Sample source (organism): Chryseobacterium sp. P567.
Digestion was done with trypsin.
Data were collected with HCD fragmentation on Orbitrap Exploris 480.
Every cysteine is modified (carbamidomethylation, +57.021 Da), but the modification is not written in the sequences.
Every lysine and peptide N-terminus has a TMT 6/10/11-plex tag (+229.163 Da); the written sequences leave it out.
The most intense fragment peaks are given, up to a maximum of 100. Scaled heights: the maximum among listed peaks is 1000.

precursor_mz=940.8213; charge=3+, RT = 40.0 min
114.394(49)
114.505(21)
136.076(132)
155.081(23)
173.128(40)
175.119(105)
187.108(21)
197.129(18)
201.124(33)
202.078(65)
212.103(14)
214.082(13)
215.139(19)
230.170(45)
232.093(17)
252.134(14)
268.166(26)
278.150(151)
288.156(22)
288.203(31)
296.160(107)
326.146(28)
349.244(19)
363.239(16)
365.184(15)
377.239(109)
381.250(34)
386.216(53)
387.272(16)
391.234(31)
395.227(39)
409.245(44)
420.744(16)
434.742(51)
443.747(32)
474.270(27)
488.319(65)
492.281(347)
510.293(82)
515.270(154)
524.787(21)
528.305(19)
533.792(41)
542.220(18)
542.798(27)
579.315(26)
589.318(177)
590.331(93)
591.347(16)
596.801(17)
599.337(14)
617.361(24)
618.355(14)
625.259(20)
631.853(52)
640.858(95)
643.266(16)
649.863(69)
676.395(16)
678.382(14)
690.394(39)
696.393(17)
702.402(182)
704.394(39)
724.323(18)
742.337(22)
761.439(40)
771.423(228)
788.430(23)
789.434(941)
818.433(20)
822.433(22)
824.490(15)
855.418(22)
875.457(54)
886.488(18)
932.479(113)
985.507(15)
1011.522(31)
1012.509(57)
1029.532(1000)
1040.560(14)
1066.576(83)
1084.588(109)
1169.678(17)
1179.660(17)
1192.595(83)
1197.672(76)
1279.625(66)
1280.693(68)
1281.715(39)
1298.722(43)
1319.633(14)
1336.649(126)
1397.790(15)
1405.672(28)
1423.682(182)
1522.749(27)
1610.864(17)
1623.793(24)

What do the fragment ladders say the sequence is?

The 3+ precursor at m/z 940.8213 corresponds to a neutral mass of 2819.442 Da.

Starting from water plus a proton (19.018), the y series reads from the C-terminus:
y1 175.119: +156.101 = R
y2 288.203: +113.084 = L/I
y3 387.272: +99.069 = V
y4 488.319: +101.047 = T
y5 617.361: +129.042 = E
y6 704.394: +87.033 = S
y7 818.433: +114.039 = N
y8 875.457: +57.024 = G
y9 932.479: +57.022 = G
y10 1029.532: +97.053 = P
y11 1192.595: +163.063 = Y
y12 1279.625: +87.030 = S
y13 1336.649: +57.024 = G
y14 1423.682: +87.033 = S
y15 1522.749: +99.067 = V
y16 1623.793: +101.044 = T
Gap from the last y ion to MH+: 1196.66 = residues left unassigned

b-ion series, N-terminus onward, starting at 1.007 (a proton):
b1 377.239: +376.232 = F with the terminal +229.16
b3 589.318: +212.079 = tentatively D + P, order unknown
b4 702.402: +113.084 = L/I
b5 789.434: +87.032 = S
b6 886.488: +97.054 = P
b8 1084.588: +198.100 = tentatively P + T, order unknown
b9 1197.672: +113.084 = L/I
b10 1298.722: +101.050 = T
b11 1397.790: +99.068 = V

So far the sequence reads F[gap 212.079]LSP[gap 198.100]LTVSGSYPGGNSETVLR, with masses in place of the unread parts. Any L could be I.

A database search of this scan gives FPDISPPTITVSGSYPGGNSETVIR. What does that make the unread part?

212.079 = PD (calculated 212.080)
198.100 = PT (calculated 198.100)
The peptide's calculated mass is 2819.454 Da.

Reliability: confident
Annotated peaks: 175.119 -> y1, 288.203 -> y2, 387.272 -> y3, 488.319 -> y4, 617.361 -> y5, 704.394 -> y6, 818.433 -> y7, 875.457 -> y8, 932.479 -> y9, 1029.532 -> y10, 515.270 -> y10^2, 1192.595 -> y11, 596.801 -> y11^2, 1279.625 -> y12, 1336.649 -> y13, 1423.682 -> y14, 1522.749 -> y15, 1623.793 -> y16, 377.239 -> b1, 589.318 -> b3, 702.402 -> b4, 789.434 -> b5, 886.488 -> b6, 1084.588 -> b8, 1197.672 -> b9, 1298.722 -> b10, 1397.790 -> b11, 1011.522 -> y10-H2O, 1012.509 -> y10-NH3, 1319.633 -> y13-NH3, 1405.672 -> y14-H2O, 771.423 -> b5-H2O, 1066.576 -> b8-H2O, 1179.660 -> b9-H2O, 1610.864 -> b14-H2O, 349.244 -> a1, 761.439 -> a5, 1169.678 -> a9, 155.081 -> internal PG, 173.128 -> internal IS-CO, 187.108 -> internal VS, 197.129 -> internal TI-H2O, 201.124 -> internal IS, 212.103 -> internal PGG, 214.082 -> internal SGS-H2O, 215.139 -> internal TI, 232.093 -> internal SGS, 278.150 -> internal PPT-H2O, 288.156 -> internal TVS, 296.160 -> internal PPT, 326.146 -> internal PGGN, 395.227 -> internal ISPP, 409.245 -> internal PPTI, 510.293 -> internal PPTIT, 542.220 -> internal PGGNSE, 599.337 -> internal PTITVS, 136.076 -> Imm-Y, 230.170 -> whole tag